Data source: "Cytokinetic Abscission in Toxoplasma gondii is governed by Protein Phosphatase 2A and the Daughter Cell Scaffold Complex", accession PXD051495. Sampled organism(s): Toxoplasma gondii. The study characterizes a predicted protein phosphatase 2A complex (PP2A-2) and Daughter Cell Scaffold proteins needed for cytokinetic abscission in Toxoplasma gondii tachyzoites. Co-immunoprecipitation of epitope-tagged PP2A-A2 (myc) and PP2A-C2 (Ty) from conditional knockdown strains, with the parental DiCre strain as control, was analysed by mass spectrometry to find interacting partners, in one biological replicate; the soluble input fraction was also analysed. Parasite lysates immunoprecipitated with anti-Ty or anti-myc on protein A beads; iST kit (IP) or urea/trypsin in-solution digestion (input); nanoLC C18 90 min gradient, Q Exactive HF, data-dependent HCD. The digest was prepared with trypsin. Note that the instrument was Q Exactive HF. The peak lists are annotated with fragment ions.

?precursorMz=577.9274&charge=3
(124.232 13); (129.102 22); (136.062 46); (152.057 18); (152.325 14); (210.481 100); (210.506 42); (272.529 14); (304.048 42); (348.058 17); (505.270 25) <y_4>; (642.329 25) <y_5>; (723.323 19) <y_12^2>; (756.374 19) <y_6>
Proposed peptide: ASQDTMDNINHTTQR
Match confidence: fairly confident
Theoretical neutral mass: 1730.7642 Da
Share of listed intensity explained: 21%
Bonds covered: 4 of 14
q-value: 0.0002
Source protein: Transmembrane protein (TGRH88_071140, A0A7J6K2Z6)
Residues whose order the peaks leave open: A1-Q3, D4-I9, T12-R15